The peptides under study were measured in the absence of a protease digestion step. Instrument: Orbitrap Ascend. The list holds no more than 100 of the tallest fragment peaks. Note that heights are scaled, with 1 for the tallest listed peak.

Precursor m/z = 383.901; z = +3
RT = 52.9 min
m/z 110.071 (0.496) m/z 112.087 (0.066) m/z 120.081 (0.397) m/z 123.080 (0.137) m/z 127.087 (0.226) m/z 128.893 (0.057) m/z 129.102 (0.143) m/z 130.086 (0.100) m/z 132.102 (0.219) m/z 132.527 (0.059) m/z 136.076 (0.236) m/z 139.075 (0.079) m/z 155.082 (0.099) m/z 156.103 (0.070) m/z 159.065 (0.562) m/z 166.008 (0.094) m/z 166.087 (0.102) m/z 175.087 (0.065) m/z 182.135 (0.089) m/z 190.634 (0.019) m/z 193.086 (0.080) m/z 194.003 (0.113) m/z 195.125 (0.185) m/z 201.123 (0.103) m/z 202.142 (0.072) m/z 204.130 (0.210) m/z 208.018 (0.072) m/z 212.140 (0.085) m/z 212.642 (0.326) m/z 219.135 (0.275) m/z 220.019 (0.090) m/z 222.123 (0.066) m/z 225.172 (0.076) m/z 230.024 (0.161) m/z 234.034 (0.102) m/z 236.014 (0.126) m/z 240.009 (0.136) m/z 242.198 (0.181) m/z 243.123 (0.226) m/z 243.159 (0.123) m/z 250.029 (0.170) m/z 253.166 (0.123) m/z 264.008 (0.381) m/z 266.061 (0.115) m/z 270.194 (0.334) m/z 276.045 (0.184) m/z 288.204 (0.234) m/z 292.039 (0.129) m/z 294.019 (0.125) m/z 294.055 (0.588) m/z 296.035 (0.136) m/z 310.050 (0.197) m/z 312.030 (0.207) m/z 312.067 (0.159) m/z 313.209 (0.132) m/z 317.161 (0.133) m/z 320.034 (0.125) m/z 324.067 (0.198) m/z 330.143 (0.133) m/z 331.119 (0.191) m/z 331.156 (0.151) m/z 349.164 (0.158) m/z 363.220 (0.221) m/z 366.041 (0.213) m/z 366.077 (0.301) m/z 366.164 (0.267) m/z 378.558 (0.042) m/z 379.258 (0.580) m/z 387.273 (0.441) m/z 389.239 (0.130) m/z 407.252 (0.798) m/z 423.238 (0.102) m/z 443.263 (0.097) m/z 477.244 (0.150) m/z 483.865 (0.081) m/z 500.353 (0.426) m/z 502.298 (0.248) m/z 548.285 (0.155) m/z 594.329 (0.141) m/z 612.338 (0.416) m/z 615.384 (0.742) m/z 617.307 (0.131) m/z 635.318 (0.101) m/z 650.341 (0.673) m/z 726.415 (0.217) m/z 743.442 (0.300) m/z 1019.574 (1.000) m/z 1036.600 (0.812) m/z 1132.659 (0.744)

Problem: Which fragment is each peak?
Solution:
110.071	immonium H
112.087	immonium R-NH3
127.087	b2-NH3++
132.102	y1
195.125	b3-H2O++
204.130	b3++
242.198	a2
253.166	b2-NH3
270.194	b2
288.204	y2
317.161	b5-NH3++
363.220	y6-H2O++
379.258	a3
387.273	y3
389.239	b3-H2O
407.252	b3
423.238	b7-NH3++
500.353	y4
615.384	y5
650.341	b5
726.415	y6-NH3
743.442	y6

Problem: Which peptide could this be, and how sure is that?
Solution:
- RLHQDIVRL, probability 99%

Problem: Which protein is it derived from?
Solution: Neurogenic locus notch homolog protein 3 (NOTCH3, Q9UM47), residues 2015 to 2023.